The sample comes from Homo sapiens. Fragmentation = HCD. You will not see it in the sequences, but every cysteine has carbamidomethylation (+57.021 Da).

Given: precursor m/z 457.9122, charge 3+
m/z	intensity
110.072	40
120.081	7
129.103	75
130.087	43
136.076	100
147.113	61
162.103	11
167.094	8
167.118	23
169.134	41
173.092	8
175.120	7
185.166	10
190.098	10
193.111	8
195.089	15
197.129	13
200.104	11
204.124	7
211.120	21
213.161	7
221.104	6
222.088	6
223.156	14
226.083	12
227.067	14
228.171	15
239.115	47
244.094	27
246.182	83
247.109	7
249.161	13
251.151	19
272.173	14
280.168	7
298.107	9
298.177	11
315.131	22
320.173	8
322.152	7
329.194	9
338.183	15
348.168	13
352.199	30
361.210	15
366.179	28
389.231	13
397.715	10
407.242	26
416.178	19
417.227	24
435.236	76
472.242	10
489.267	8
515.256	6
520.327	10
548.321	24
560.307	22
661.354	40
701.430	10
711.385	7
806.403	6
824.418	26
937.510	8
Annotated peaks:
110.072	immonium H
129.103	y1-H2O
130.087	y1-NH3
136.076	immonium Y
147.113	y1
169.134	a2
173.092	internal-TA
197.129	b2
200.104	internal-AQ
211.120	internal-TH-CO
221.104	internal-TH-H2O
223.156	internal-HI-CO
228.171	y2-H2O
239.115	internal-TH
244.094	internal-QD
246.182	y2
251.151	internal-HI
280.168	b3-H2O
298.177	b3
315.131	internal-AQD
320.173	internal-VTH-H2O
338.183	internal-VTH
352.199	internal-THI
361.210	y3
397.715	b7-H2O^2
407.242	a4
416.178	internal-TAQD
417.227	b4-H2O
435.236	b4
472.242	y4-NH3
489.267	y4
520.327	a5
548.321	b5
560.307	y5
661.354	y6
711.385	b6
806.403	y7-H2O
824.418	y7
937.510	y8
Peptide candidates:
1. PVTHIYTAQDVK, probability 90%
Modified residues: none
Molecular formula: C62H98N16O19
Matched intensity: 80%
From protein: Beta-hexosaminidase subunit alpha (HEXA, P06865)
Precursor neutral mass: 1370.715 Da